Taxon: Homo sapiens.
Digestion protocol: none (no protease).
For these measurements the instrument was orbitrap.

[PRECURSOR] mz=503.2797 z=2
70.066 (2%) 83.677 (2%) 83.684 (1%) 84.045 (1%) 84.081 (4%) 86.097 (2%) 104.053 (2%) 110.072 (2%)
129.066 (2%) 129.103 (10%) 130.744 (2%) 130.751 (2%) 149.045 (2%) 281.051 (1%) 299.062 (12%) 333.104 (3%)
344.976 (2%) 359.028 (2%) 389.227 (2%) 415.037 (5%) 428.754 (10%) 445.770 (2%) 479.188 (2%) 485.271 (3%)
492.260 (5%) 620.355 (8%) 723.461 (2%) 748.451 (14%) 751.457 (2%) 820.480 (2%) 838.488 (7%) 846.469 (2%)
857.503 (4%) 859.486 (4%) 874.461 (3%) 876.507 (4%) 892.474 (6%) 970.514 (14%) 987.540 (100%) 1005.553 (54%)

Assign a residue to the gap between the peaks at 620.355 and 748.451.
It works out to 128.096, which fits lysine (K) (residue mass 128.095).

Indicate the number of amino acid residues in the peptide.
The peptide has 8 residues.

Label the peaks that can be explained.
1005.553  p
748.451  y6
428.754  b7++
620.355  y5
838.488  b7-H2O
492.260  y4
84.081  imm. K-NH3
876.507  y7
859.486  y7-NH3
104.053  imm. M
751.457  b6-H2O
84.045  imm. E-H2O

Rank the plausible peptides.
EQKKRVSM
Probability: 99%

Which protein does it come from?
Alpha-adducin (ADD1, P35611), residues 53 to 60.